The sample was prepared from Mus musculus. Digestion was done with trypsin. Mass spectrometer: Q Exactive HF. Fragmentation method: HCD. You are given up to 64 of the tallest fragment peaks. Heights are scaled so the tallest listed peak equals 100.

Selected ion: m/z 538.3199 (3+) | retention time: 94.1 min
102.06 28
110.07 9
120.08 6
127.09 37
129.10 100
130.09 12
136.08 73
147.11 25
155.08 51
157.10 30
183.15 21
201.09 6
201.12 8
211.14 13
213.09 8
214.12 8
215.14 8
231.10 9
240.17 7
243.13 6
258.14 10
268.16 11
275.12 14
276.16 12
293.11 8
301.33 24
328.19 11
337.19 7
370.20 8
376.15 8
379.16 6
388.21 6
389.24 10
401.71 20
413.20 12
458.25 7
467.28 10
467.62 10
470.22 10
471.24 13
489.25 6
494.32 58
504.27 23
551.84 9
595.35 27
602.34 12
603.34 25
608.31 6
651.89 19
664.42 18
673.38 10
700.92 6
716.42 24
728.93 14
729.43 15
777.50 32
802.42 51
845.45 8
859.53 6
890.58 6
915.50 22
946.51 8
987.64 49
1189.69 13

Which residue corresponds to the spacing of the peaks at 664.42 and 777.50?
The interval measures 113.08 and matches leucine or isoleucine (L/I), residue mass 113.08.

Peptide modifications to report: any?
No, none.

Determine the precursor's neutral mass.
From (m/z − 1.00728) × 3 we get 1611.938 Da.

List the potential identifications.
GVGPLSDPILFRTLK
Assignment confidence: 99%

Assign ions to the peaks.
m/z 147.11: y1
m/z 664.42: y5
m/z 777.50: y6
m/z 890.58: y7
m/z 987.64: y8
m/z 494.32: y8++
m/z 551.84: y9++
m/z 1189.69: y10
m/z 595.35: y10++
m/z 651.89: y11++
m/z 467.28: y12+++
m/z 728.93: y13++
m/z 157.10: b2
m/z 214.12: b3
m/z 130.09: y1-NH3
m/z 608.31: b7-H2O
m/z 129.10: a2
m/z 268.16: int GPL
m/z 413.20: int PLSD
m/z 120.08: immonium F
m/z 467.62: y12+++ M+1
m/z 729.43: y13++ M+1
Looks chimeric with: HHITIAEIYETELVDIEK [z=4] - b2 275.12, y2 276.16, b3 388.21, y3 389.24, b4 489.25, y4 504.27, b5 602.34, y5 603.34, b6 673.38, y6 716.42, b7 802.42, b8 915.50, y8 946.51